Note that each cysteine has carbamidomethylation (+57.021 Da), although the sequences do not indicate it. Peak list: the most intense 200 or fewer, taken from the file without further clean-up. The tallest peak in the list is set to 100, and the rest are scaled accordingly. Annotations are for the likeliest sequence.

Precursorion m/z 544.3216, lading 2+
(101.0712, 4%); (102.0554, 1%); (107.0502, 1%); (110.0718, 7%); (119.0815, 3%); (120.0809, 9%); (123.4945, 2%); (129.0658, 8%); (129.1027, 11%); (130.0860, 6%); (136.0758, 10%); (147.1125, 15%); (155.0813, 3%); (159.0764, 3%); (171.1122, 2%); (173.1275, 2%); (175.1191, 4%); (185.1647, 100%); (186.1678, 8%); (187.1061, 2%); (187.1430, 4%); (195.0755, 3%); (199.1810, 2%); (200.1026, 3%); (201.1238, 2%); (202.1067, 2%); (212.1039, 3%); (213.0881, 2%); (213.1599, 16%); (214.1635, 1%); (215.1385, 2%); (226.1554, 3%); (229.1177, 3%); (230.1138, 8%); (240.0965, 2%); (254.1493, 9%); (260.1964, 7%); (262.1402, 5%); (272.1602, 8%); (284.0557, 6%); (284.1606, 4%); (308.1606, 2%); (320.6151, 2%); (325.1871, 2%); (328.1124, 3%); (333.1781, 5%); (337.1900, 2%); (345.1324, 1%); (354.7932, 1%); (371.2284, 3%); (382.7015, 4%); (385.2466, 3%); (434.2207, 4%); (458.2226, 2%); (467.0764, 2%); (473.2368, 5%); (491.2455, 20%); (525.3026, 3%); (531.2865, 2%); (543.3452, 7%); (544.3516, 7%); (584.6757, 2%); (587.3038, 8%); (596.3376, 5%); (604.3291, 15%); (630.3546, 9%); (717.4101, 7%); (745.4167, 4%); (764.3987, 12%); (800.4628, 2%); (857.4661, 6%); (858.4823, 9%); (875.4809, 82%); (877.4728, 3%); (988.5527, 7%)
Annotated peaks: 147.11 = y1 +K; 262.14 = y2 +D; 333.18 = y3 +A; 434.22 = y4 +T; 491.25 = y5 +G; 604.33 = y6 +L; 717.41 = y7 +L; 875.48 = y9 +GT; 988.55 = y10 +I; 213.16 = b2 +VI; 371.23 = b4 +GT; 129.10 = y1-H2O; 130.09 = y1-NH3; 473.24 = y5-H2O; 587.30 = y6-NH3; 857.47 = y9-H2O; 185.16 = a2; 159.08 = internal-GT; 171.11 = internal-IG; 187.14 = internal-TL-CO; 212.10 = internal-GTA-H2O; 215.14 = internal-TL; 230.11 = internal-GTA; 254.15 = internal-IGT-H2O; 272.16 = internal-IGT; 385.25 = internal-IGTL; 186.17 = a2 13C; 214.16 = b2 13C
Top candidate: VIGTLLGTADK [confident, 99%]
PTMs: none; Mass error: +0.2 ppm; Intensity explained: 67%; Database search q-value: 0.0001; From protein: Eukaryotic translation initiation factor 3 subunit F (eif3f, A0A8M1NXK7); Measured neutral mass: 1086.629 Da

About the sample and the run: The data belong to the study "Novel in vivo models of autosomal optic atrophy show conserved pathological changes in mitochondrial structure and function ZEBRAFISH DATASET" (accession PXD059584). The sample is from Danio rerio. The sample: material: larval heads. Digestion was done with trypsin. Analysis was carried out on Q Exactive. Charge deconvolution was applied to those fragments whose charge was readable.